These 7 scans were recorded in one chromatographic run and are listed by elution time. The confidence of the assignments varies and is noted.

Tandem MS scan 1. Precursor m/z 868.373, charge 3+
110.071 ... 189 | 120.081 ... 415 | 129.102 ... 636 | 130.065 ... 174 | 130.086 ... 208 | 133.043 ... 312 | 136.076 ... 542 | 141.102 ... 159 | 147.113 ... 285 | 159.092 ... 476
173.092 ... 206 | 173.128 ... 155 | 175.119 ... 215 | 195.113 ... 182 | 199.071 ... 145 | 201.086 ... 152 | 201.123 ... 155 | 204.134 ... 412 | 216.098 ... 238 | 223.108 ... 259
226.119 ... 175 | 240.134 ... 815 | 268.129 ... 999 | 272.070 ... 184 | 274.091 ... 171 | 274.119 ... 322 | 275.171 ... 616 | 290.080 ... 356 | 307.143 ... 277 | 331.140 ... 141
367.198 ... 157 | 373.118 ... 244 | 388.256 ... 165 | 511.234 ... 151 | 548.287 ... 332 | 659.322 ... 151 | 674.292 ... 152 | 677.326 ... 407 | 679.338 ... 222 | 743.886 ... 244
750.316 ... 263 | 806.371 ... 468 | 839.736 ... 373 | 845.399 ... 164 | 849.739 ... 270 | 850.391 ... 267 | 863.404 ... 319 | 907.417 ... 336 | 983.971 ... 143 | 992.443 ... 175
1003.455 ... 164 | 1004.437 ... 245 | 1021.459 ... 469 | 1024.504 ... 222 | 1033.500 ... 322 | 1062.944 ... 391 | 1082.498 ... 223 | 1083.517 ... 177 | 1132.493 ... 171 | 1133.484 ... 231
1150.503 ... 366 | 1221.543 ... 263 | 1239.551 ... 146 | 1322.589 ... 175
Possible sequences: unidentified
Precursor neutral mass: 2602.097 Da

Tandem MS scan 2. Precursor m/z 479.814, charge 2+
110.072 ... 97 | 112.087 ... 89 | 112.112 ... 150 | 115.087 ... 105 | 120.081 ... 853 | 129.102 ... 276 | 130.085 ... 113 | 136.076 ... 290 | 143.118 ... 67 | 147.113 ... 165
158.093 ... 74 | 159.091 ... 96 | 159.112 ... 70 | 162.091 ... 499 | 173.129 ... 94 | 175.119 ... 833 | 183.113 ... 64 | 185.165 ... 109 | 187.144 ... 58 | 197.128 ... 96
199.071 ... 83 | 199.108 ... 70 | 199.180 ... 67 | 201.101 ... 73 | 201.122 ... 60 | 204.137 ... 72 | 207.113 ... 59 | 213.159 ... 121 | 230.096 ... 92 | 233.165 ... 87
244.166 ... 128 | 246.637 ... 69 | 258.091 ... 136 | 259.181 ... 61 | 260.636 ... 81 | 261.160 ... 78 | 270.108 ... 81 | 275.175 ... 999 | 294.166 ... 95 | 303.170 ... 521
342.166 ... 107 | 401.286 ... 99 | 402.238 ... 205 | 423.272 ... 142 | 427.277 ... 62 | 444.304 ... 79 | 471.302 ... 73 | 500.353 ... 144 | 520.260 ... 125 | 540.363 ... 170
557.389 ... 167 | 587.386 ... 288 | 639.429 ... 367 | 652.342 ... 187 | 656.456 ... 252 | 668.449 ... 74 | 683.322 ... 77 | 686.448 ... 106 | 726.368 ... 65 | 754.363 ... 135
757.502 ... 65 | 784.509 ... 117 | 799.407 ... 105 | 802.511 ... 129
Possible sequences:
* (+26.02)-IYVLLRR	50%
Precursor neutral mass: 957.613 Da
Labelled peaks:
110.072 ... 97 (unknown) | 112.087 ... 89 (imm R-NH3) | 112.112 ... 150 (a1) | 115.087 ... 105 (unknown) | 120.081 ... 853 (unknown) | 129.102 ... 276 (unknown) | 130.085 ... 113 (unknown) | 136.076 ... 290 (imm Y) | 143.118 ... 67 (unknown) | 147.113 ... 165 (unknown)
158.093 ... 74 (y1-NH3) | 159.091 ... 96 (unknown) | 159.112 ... 70 (unknown) | 162.091 ... 499 (unknown) | 173.129 ... 94 (unknown) | 175.119 ... 833 (y1) | 183.113 ... 64 (unknown) | 185.165 ... 109 (VL-CO internal) | 187.144 ... 58 (unknown) | 197.128 ... 96 (unknown)
199.071 ... 83 (unknown) | 199.108 ... 70 (unknown) | 199.180 ... 67 (unknown) | 201.101 ... 73 (unknown) | 201.122 ... 60 (unknown) | 204.137 ... 72 (unknown) | 207.113 ... 59 (unknown) | 213.159 ... 121 (VL internal) | 230.096 ... 92 (unknown) | 233.165 ... 87 (unknown)
244.166 ... 128 (unknown) | 246.637 ... 69 (unknown) | 258.091 ... 136 (unknown) | 259.181 ... 61 (unknown) | 260.636 ... 81 (unknown) | 261.160 ... 78 (unknown) | 270.108 ... 81 (unknown) | 275.175 ... 999 (a2) | 294.166 ... 95 (unknown) | 303.170 ... 521 (b2)
342.166 ... 107 (unknown) | 401.286 ... 99 (unknown) | 402.238 ... 205 (b3) | 423.272 ... 142 (unknown) | 427.277 ... 62 (y3-NH3) | 444.304 ... 79 (y3) | 471.302 ... 73 (prec-NH3++) | 500.353 ... 144 (unknown) | 520.260 ... 125 (unknown) | 540.363 ... 170 (y4-NH3)
557.389 ... 167 (y4) | 587.386 ... 288 (unknown) | 639.429 ... 367 (y5-NH3) | 652.342 ... 187 (unknown) | 656.456 ... 252 (y5) | 668.449 ... 74 (unknown) | 683.322 ... 77 (unknown) | 686.448 ... 106 (unknown) | 726.368 ... 65 (unknown) | 754.363 ... 135 (unknown)
757.502 ... 65 (unknown) | 784.509 ... 117 (b6) | 799.407 ... 105 (unknown) | 802.511 ... 129 (unknown)

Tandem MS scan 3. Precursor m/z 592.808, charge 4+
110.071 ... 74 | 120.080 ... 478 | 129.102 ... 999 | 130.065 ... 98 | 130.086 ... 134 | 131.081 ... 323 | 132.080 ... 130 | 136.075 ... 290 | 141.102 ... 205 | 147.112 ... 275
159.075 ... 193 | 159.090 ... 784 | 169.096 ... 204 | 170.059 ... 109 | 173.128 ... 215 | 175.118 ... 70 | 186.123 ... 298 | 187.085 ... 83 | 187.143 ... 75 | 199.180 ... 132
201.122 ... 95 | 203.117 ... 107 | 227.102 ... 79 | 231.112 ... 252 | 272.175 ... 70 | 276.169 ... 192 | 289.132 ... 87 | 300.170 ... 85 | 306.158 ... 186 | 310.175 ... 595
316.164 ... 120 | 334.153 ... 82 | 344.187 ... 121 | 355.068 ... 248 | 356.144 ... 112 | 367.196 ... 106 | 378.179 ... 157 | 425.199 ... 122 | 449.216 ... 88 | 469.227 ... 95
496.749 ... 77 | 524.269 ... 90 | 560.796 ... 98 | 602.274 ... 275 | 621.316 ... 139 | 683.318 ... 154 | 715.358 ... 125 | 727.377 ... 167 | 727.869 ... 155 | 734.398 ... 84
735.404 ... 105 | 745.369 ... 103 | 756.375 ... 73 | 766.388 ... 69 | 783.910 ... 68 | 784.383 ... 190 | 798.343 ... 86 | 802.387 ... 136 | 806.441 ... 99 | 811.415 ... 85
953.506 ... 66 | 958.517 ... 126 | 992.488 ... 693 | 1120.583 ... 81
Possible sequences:
* SAEK(+57.02)EISLWFKPEELVDYK	35%
* SAEKE(+57.02)ISLWFKPEELVDYK	15%
* SAE(+57.02)KEISLWFKPEELVDYK	15%
* (+57.02)-SAEKEISLWFKPEELVDYK	10%
Too few site-determining ions to place the modification firmly.
Precursor neutral mass: 2367.203 Da
Labelled peaks (first sequence):
110.071 ... 74 (unknown) | 120.080 ... 478 (imm F) | 129.102 ... 999 (y1-H2O) | 130.065 ... 98 (unknown) | 130.086 ... 134 (y1-NH3) | 131.081 ... 323 (a2) | 132.080 ... 130 (unknown) | 136.075 ... 290 (imm Y) | 141.102 ... 205 (unknown) | 147.112 ... 275 (y1)
159.075 ... 193 (b2) | 159.090 ... 784 (imm W) | 169.096 ... 204 (unknown) | 170.059 ... 109 (unknown) | 173.128 ... 215 (IS-CO internal) | 175.118 ... 70 (unknown) | 186.123 ... 298 (unknown) | 187.085 ... 83 (unknown) | 187.143 ... 75 (unknown) | 199.180 ... 132 (unknown)
201.122 ... 95 (IS internal) | 203.117 ... 107 (unknown) | 227.102 ... 79 (PE internal) | 231.112 ... 252 (unknown) | 272.175 ... 70 (LW-CO internal) | 276.169 ... 192 (FK internal) | 289.132 ... 87 (unknown) | 300.170 ... 85 (LW internal) | 306.158 ... 186 (WF-CO internal) | 310.175 ... 595 (y2)
316.164 ... 120 (unknown) | 334.153 ... 82 (WF internal) | 344.187 ... 121 (unknown) | 355.068 ... 248 (unknown) | 356.144 ... 112 (PEE internal) | 367.196 ... 106 (unknown) | 378.179 ... 157 (unknown) | 425.199 ... 122 (y3) | 449.216 ... 88 (unknown) | 469.227 ... 95 (PEEL internal)
496.749 ... 77 (y8++) | 524.269 ... 90 (y4) | 560.796 ... 98 (y9++) | 602.274 ... 275 (b5) | 621.316 ... 139 (unknown) | 683.318 ... 154 (PEELVD internal) | 715.358 ... 125 (b6) | 727.377 ... 167 (unknown) | 727.869 ... 155 (unknown) | 734.398 ... 84 (unknown)
735.404 ... 105 (unknown) | 745.369 ... 103 (unknown) | 756.375 ... 73 (unknown) | 766.388 ... 69 (y6) | 783.910 ... 68 (y12++) | 784.383 ... 190 (b7-H2O) | 798.343 ... 86 (unknown) | 802.387 ... 136 (b7) | 806.441 ... 99 (unknown) | 811.415 ... 85 (unknown)
953.506 ... 66 (unknown) | 958.517 ... 126 (unknown) | 992.488 ... 693 (y8) | 1120.583 ... 81 (y9)

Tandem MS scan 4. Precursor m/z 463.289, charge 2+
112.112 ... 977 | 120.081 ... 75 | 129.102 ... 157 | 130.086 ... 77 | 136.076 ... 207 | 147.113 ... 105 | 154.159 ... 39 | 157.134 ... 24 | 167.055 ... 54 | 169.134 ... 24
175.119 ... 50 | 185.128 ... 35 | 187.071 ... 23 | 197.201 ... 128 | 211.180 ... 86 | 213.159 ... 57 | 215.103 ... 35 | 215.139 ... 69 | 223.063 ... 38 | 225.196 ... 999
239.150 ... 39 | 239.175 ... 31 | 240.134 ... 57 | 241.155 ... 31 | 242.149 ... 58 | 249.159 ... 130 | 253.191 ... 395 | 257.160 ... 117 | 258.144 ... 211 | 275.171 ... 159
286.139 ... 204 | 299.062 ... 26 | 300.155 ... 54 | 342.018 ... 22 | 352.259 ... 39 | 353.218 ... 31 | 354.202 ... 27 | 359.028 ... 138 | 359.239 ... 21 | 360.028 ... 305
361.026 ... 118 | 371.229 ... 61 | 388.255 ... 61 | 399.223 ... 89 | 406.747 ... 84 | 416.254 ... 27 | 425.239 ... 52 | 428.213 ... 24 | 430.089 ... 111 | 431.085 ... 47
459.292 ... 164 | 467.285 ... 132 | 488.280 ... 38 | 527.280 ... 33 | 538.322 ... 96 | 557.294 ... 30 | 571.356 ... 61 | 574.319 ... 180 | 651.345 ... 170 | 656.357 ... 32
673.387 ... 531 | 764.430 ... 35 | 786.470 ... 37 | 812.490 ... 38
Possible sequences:
* (+26.02)-ILVDALQK	85%
Calculated mass: 924.5644 Da | Protein's organism: Homo sapiens | Precursor neutral mass: 924.563 Da | Order not fixed by the main ion series: none
Labelled peaks:
112.112 ... 977 (a1) | 120.081 ... 75 (unknown) | 129.102 ... 157 (y1-H2O) | 130.086 ... 77 (y1-NH3) | 136.076 ... 207 (unknown) | 147.113 ... 105 (y1) | 154.159 ... 39 (unknown) | 157.134 ... 24 (AL-CO internal) | 167.055 ... 54 (unknown) | 169.134 ... 24 (unknown)
175.119 ... 50 (unknown) | 185.128 ... 35 (AL internal) | 187.071 ... 23 (DA internal) | 197.201 ... 128 (unknown) | 211.180 ... 86 (unknown) | 213.159 ... 57 (LV internal) | 215.103 ... 35 (VD internal) | 215.139 ... 69 (unknown) | 223.063 ... 38 (unknown) | 225.196 ... 999 (a2)
239.150 ... 39 (unknown) | 239.175 ... 31 (unknown) | 240.134 ... 57 (unknown) | 241.155 ... 31 (unknown) | 242.149 ... 58 (LQ internal) | 249.159 ... 130 (unknown) | 253.191 ... 395 (b2) | 257.160 ... 117 (y2-H2O) | 258.144 ... 211 (y2-NH3) | 275.171 ... 159 (y2)
286.139 ... 204 (VDA internal) | 299.062 ... 26 (unknown) | 300.155 ... 54 (DAL internal) | 342.018 ... 22 (unknown) | 352.259 ... 39 (b3) | 353.218 ... 31 (unknown) | 354.202 ... 27 (unknown) | 359.028 ... 138 (unknown) | 359.239 ... 21 (unknown) | 360.028 ... 305 (unknown)
361.026 ... 118 (unknown) | 371.229 ... 61 (y3-NH3) | 388.255 ... 61 (y3) | 399.223 ... 89 (LVDA internal) | 406.747 ... 84 (unknown) | 416.254 ... 27 (unknown) | 425.239 ... 52 (unknown) | 428.213 ... 24 (DALQ internal) | 430.089 ... 111 (unknown) | 431.085 ... 47 (unknown)
459.292 ... 164 (y4) | 467.285 ... 132 (b4) | 488.280 ... 38 (unknown) | 527.280 ... 33 (unknown) | 538.322 ... 96 (b5) | 557.294 ... 30 (y5-NH3) | 571.356 ... 61 (unknown) | 574.319 ... 180 (y5) | 651.345 ... 170 (unknown) | 656.357 ... 32 (y6-NH3)
673.387 ... 531 (y6) | 764.430 ... 35 (unknown) | 786.470 ... 37 (y7) | 812.490 ... 38 (unknown)

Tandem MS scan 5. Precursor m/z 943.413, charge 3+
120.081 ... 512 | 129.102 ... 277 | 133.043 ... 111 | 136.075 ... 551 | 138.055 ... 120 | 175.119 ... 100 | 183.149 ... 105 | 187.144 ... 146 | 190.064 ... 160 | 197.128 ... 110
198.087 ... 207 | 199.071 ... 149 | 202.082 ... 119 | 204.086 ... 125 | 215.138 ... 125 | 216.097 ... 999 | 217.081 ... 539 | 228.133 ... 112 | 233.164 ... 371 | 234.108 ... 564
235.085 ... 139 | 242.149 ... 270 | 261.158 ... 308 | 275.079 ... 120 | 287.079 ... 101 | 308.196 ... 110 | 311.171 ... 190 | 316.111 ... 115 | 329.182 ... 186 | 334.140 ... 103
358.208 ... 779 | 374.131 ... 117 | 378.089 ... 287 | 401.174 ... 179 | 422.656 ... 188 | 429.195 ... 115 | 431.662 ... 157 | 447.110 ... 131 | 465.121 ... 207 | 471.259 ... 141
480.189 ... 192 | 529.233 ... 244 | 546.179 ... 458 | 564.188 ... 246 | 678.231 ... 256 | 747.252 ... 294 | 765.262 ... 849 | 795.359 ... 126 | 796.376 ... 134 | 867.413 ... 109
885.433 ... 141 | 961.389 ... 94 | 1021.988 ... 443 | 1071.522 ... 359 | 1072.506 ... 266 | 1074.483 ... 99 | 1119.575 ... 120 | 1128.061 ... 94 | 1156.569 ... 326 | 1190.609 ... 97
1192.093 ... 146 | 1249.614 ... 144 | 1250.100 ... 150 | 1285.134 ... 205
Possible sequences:
* (+57.02)-C(+57.02)C(+57.02)SVNSPPLYC(+57.02)NSEIDAEINTLQS	40%
Precursor neutral mass: 2827.217 Da
Labelled peaks:
120.081 ... 512 (unknown) | 129.102 ... 277 (unknown) | 133.043 ... 111 (imm C(cam)) | 136.075 ... 551 (imm Y) | 138.055 ... 120 (unknown) | 175.119 ... 100 (unknown) | 183.149 ... 105 (unknown) | 187.144 ... 146 (unknown) | 190.064 ... 160 (a1) | 197.128 ... 110 (unknown)
198.087 ... 207 (unknown) | 199.071 ... 149 (unknown) | 202.082 ... 119 (unknown) | 204.086 ... 125 (unknown) | 215.138 ... 125 (unknown) | 216.097 ... 999 (y2-H2O) | 217.081 ... 539 (y2-NH3) | 228.133 ... 112 (unknown) | 233.164 ... 371 (unknown) | 234.108 ... 564 (y2)
235.085 ... 139 (unknown) | 242.149 ... 270 (unknown) | 261.158 ... 308 (unknown) | 275.079 ... 120 (unknown) | 287.079 ... 101 (unknown) | 308.196 ... 110 (PPL internal) | 311.171 ... 190 (unknown) | 316.111 ... 115 (DAE internal) | 329.182 ... 186 (y3-H2O) | 334.140 ... 103 (unknown)
358.208 ... 779 (unknown) | 374.131 ... 117 (unknown) | 378.089 ... 287 (b2) | 401.174 ... 179 (unknown) | 422.656 ... 188 (unknown) | 429.195 ... 115 (EIDA internal) | 431.662 ... 157 (unknown) | 447.110 ... 131 (b3-H2O) | 465.121 ... 207 (b3) | 471.259 ... 141 (PPLY internal)
480.189 ... 192 (unknown) | 529.233 ... 244 (unknown) | 546.179 ... 458 (b4-H2O) | 564.188 ... 246 (b4) | 678.231 ... 256 (b5) | 747.252 ... 294 (b6-H2O) | 765.262 ... 849 (b6) | 795.359 ... 126 (unknown) | 796.376 ... 134 (unknown) | 867.413 ... 109 (unknown)
885.433 ... 141 (unknown) | 961.389 ... 94 (unknown) | 1021.988 ... 443 (unknown) | 1071.522 ... 359 (unknown) | 1072.506 ... 266 (unknown) | 1074.483 ... 99 (unknown) | 1119.575 ... 120 (unknown) | 1128.061 ... 94 (unknown) | 1156.569 ... 326 (unknown) | 1190.609 ... 97 (unknown)
1192.093 ... 146 (unknown) | 1249.614 ... 144 (unknown) | 1250.100 ... 150 (unknown) | 1285.134 ... 205 (unknown)

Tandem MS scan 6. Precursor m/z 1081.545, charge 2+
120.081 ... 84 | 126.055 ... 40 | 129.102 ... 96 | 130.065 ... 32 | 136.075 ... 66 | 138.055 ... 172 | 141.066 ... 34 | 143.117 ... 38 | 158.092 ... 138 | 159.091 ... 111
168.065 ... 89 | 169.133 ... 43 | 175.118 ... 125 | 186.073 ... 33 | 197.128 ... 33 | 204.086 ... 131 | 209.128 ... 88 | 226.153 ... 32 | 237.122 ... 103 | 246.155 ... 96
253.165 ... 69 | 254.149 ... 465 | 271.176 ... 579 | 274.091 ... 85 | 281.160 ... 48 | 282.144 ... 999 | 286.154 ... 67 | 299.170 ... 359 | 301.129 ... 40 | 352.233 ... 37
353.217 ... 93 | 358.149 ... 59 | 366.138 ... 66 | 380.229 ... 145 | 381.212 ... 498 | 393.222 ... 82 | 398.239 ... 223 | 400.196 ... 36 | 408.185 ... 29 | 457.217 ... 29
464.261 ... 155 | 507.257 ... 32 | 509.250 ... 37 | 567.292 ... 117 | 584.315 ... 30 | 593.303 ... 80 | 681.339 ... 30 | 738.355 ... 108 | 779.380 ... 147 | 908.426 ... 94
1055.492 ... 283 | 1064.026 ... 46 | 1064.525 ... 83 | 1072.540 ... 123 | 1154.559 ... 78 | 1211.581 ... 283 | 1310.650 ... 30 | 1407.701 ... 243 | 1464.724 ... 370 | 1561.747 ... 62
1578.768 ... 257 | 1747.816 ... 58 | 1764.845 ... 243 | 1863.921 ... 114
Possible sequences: no reliable match
Precursor neutral mass: 2161.075 Da

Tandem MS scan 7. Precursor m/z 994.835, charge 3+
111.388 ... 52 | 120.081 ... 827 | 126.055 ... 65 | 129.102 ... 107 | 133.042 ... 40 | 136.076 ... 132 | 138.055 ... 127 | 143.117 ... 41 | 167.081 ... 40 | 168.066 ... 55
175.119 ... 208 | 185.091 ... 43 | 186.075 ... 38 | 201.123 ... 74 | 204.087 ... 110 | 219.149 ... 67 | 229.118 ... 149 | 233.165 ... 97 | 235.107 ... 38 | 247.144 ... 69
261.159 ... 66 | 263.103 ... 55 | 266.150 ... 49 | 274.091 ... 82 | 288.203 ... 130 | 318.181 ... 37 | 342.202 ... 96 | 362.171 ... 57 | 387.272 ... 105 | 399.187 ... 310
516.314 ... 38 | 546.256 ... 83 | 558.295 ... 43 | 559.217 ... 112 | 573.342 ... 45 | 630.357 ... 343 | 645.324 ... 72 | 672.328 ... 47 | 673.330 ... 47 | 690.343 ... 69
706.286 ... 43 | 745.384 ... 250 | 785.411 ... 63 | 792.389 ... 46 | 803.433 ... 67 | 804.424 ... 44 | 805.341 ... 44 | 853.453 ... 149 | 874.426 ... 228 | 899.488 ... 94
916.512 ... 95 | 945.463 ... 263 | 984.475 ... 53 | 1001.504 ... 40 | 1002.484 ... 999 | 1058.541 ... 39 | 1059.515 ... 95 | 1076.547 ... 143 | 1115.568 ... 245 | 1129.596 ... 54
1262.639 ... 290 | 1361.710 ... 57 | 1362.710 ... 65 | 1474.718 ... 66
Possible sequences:
* EVIFNSLLC(+57.02)PSVDFVFLGAEDGGQ(+0.98)VLR	98%
Molecular formula: C135H208N32O42S | Calculated mass: 2981.4845 Da | Protein's organism: Bos taurus | Precursor neutral mass: 2981.483 Da | Order not fixed by the main ion series: E1-V2, F4-S6, P10-D13
Labelled peaks:
111.388 ... 52 (unknown) | 120.081 ... 827 (imm F) | 126.055 ... 65 (unknown) | 129.102 ... 107 (unknown) | 133.042 ... 40 (imm C(cam)) | 136.076 ... 132 (unknown) | 138.055 ... 127 (unknown) | 143.117 ... 41 (unknown) | 167.081 ... 40 (PS-H2O internal) | 168.066 ... 55 (unknown)
175.119 ... 208 (y1) | 185.091 ... 43 (PS internal) | 186.075 ... 38 (unknown) | 201.123 ... 74 (a2) | 204.087 ... 110 (unknown) | 219.149 ... 67 (FV-CO internal) | 229.118 ... 149 (b2) | 233.165 ... 97 (IF-CO internal) | 235.107 ... 38 (DF-CO internal) | 247.144 ... 69 (FV internal)
261.159 ... 66 (IF internal) | 263.103 ... 55 (DF internal) | 266.150 ... 49 (unknown) | 274.091 ... 82 (unknown) | 288.203 ... 130 (y2) | 318.181 ... 37 (FLG internal) | 342.202 ... 96 (b3) | 362.171 ... 57 (VDF internal) | 387.272 ... 105 (y3) | 399.187 ... 310 (PSVD internal)
516.314 ... 38 (y4) | 546.256 ... 83 (PSVDF internal) | 558.295 ... 43 (unknown) | 559.217 ... 112 (unknown) | 573.342 ... 45 (unknown) | 630.357 ... 343 (y6) | 645.324 ... 72 (PSVDFV internal) | 672.328 ... 47 (unknown) | 673.330 ... 47 (unknown) | 690.343 ... 69 (b6)
706.286 ... 43 (unknown) | 745.384 ... 250 (y7) | 785.411 ... 63 (b7-H2O) | 792.389 ... 46 (unknown) | 803.433 ... 67 (b7) | 804.424 ... 44 (unknown) | 805.341 ... 44 (unknown) | 853.453 ... 149 (unknown) | 874.426 ... 228 (y8) | 899.488 ... 94 (b8-NH3)
916.512 ... 95 (b8) | 945.463 ... 263 (y9) | 984.475 ... 53 (y10-H2O) | 1001.504 ... 40 (unknown) | 1002.484 ... 999 (y10) | 1058.541 ... 39 (b9-H2O) | 1059.515 ... 95 (b9-NH3) | 1076.547 ... 143 (b9) | 1115.568 ... 245 (y11) | 1129.596 ... 54 (unknown)
1262.639 ... 290 (y12) | 1361.710 ... 57 (y13) | 1362.710 ... 65 (y13 13C) | 1474.718 ... 66 (b13)

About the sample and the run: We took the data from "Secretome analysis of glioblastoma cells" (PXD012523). Sampled organism(s): Homo sapiens. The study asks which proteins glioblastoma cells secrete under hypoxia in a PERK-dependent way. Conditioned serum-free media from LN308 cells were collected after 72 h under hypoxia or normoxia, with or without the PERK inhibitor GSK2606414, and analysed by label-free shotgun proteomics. Conditions of this sample: strain: LN308 glioblastoma cell line; material: conditioned medium (secretome); medium: serum-free DMEM; extract: ethanol-precipitated proteins, tryptic digest. Proteins were proteolysed with trypsin. Note that the data were acquired on Q Exactive with HCD fragmentation.